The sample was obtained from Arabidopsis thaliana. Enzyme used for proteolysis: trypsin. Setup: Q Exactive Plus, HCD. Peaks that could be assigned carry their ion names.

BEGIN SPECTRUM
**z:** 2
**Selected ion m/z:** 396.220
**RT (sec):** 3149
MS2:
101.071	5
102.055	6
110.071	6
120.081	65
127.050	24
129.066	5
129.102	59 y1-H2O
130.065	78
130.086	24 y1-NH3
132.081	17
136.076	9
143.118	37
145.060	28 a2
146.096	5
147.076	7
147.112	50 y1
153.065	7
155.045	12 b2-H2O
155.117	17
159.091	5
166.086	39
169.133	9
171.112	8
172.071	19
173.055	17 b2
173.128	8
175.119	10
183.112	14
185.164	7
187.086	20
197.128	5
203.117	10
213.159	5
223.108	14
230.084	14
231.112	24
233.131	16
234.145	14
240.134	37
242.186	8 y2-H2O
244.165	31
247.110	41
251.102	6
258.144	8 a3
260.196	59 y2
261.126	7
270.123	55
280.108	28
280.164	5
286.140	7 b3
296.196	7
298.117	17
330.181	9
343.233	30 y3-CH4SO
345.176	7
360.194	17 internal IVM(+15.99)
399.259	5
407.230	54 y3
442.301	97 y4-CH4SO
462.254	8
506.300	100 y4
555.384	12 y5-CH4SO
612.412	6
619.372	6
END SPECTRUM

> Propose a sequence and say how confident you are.
DGIVM(+15.99)LK
Match confidence: very high, 98%